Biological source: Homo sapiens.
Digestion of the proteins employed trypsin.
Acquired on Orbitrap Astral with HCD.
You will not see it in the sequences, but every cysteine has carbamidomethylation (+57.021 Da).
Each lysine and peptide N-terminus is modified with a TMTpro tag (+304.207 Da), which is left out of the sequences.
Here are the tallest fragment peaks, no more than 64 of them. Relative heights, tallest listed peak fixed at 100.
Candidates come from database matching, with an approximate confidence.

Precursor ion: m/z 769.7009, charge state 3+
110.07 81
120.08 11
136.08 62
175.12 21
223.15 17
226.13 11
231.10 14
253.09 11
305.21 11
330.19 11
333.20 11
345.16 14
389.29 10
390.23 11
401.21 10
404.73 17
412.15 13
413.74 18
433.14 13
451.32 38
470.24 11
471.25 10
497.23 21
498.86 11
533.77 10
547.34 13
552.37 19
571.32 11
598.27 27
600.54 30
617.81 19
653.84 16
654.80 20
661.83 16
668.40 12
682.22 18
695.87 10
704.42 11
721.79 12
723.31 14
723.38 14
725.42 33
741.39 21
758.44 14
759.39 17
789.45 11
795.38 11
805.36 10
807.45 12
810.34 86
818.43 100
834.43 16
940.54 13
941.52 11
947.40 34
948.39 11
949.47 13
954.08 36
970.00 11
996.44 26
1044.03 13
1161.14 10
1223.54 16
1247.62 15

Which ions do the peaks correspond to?
y6 810.34
imm H 110.07
imm Y 136.08
y7 947.40
b4 725.42
y4 598.27
y1 175.12
y9 1223.54
b8 1247.62
b3 668.40
cleaved tag 305.21

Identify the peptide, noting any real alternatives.
SLYGTEEYLHPDMYER (almost certain, 99%)

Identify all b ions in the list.
b3, b4 and b8.

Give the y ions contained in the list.
y1, y4, y6, y7 and y9.

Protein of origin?
Serine/threonine-protein kinase TBK1 (TBK1, Q9UHD2), residues 172 to 187.